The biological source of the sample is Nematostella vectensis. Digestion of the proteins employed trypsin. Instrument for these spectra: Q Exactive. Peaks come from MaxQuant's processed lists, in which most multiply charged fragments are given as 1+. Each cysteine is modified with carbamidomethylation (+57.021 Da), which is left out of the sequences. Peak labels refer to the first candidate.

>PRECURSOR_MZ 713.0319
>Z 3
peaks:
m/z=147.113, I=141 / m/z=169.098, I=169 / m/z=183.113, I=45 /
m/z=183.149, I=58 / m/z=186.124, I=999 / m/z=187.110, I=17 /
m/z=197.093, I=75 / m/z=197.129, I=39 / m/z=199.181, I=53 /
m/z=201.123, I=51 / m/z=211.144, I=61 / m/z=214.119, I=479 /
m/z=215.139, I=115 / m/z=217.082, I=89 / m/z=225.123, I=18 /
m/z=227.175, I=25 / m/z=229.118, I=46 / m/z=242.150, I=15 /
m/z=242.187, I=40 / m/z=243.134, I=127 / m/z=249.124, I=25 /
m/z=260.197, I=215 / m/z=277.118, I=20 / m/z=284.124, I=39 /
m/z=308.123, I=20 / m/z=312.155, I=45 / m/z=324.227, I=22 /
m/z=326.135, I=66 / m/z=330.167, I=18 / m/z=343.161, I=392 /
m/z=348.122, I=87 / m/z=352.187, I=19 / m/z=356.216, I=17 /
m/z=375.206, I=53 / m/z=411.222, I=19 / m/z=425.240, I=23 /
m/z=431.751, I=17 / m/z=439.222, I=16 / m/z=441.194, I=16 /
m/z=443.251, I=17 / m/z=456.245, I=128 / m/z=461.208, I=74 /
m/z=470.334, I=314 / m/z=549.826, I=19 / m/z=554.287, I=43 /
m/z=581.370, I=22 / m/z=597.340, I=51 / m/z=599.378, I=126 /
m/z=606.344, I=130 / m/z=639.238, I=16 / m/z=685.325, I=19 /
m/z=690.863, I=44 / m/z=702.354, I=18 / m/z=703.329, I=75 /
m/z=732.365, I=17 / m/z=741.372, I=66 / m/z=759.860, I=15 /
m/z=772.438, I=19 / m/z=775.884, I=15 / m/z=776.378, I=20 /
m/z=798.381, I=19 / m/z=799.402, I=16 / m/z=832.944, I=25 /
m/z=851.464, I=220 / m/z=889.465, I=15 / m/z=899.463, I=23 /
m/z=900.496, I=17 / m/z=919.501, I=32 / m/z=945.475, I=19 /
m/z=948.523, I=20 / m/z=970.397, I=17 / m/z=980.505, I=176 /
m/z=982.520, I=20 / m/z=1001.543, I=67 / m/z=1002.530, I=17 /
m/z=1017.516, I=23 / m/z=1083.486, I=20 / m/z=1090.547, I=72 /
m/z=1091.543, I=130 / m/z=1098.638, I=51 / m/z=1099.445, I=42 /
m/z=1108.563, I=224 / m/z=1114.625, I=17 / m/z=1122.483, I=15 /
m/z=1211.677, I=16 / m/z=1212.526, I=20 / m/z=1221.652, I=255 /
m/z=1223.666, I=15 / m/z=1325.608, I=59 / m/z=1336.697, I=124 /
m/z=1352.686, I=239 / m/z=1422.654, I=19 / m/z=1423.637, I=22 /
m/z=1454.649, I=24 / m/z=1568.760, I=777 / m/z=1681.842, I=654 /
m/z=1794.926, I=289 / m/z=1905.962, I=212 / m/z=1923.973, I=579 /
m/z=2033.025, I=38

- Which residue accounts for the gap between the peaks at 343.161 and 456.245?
  The observed gap, 113.084, agrees with the residue mass of leucine or isoleucine (L/I), 113.084.

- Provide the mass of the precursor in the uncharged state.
  2136.074 Da, calculated as (m/z − 1.00728) × 3.

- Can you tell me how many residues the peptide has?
  Its length is 18 residues.

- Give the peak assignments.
  147.11 -> y1 +K; 260.20 -> y2 +L; 470.33 -> y4 +PI; 599.38 -> y5 +E; 851.46 -> y7 +HD; 980.51 -> y8 +E; 1108.56 -> y9 +Q; 1221.65 -> y10 +I; 1352.69 -> y11 +M; 741.37 -> y12++ +E; 1568.76 -> y13 +S; 1681.84 -> y14 +L; 1794.93 -> y15 +L; 1923.97 -> y16 +E; 214.12 -> b2 +NV; 343.16 -> b3 +E; 456.25 -> b4 +L; 242.19 -> y2-H2O; 581.37 -> y5-H2O; 1090.55 -> y9-H2O; 1091.54 -> y9-NH3; 732.37 -> y12-H2O++; 775.88 -> y13-H2O++; 776.38 -> y13-NH3++; 889.47 -> y15-NH3++; 1905.96 -> y16-H2O; 197.09 -> b2-NH3; 326.14 -> b3-NH3; 439.22 -> b4-NH3; 186.12 -> a2; 183.11 -> LS-H2O internal; 183.15 -> PI-CO internal; 199.18 -> LL-CO internal; 201.12 -> LS internal; 211.14 -> PI internal; 215.14 -> EL-CO internal; 217.08 -> SE internal; 225.12 -> EL-H2O internal; 227.18 -> LL internal; 229.12 -> VE internal; 242.15 -> IQ internal; 243.13 -> EL internal; 312.16 -> LSE-H2O internal; 324.23 -> PIL internal; 330.17 -> LSE internal; 348.12 -> SEM internal; 356.22 -> ELL internal; 443.25 -> ELLS internal; 461.21 -> LSEM internal

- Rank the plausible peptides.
  NVELLSEMIQEHDEPILK
Conf.: 99%

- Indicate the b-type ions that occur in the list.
  b2, b3 and b4.

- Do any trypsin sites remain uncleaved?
  No, none.

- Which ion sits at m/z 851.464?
  m/z 851.464 is assigned as y7, that is, the last 7 residues (HDEPILK), charge 1+.